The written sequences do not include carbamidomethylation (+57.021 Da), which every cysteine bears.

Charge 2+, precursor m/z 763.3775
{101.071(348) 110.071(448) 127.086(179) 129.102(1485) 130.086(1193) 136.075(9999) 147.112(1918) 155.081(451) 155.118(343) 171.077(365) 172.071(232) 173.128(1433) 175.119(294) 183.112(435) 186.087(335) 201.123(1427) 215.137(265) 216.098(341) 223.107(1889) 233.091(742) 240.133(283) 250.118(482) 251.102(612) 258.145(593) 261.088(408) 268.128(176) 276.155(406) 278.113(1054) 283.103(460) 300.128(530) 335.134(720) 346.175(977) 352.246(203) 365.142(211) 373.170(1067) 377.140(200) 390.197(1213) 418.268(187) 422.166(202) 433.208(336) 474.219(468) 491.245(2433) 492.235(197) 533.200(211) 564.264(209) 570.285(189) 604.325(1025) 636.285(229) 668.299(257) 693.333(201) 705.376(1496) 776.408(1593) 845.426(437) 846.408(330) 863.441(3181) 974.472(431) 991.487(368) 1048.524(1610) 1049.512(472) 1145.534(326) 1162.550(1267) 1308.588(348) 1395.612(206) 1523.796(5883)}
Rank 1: ISYNGQSATLTNEK
Estimated probability: 99%
Modified residues: none | Explained intensity: 79% | Bond coverage: 12 of 13 | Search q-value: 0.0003 | Measured neutral mass: 1524.740 Da | Order not shown by the fragments: I1-S2
Fragment assignments:
mz,ion
101.071,imm. Q
129.102,y1-H2O
130.086,y1-NH3
136.075,imm. Y
147.112,y1
172.071,int NG
173.128,a2
183.112,b2-H2O
186.087,int GQ
201.123,b2
215.137,int TL
216.098,int QS
223.107,int SY-CO
233.091,int SY-H2O
250.118,int YN-CO
251.102,int SY
258.145,y2-H2O
276.155,y2
278.113,int YN
300.128,int NGQ
335.134,int YNG
346.175,b3-H2O
365.142,int SYN
373.170,y3-NH3
390.197,y3
422.166,int SYNG
474.219,y4-NH3
491.245,y4
604.325,y5
705.376,y6
776.408,y7
845.426,y8-H2O
846.408,y8-NH3
863.441,y8
974.472,y9-NH3
991.487,y9
1048.524,y10
1145.534,y11-NH3
1162.550,y11
1308.588,y12-NH3
1395.612,y13-NH3

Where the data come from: Digest: trypsin. Instrument for these spectra: Q Exactive. Note that fragments of known charge are reported as if singly charged.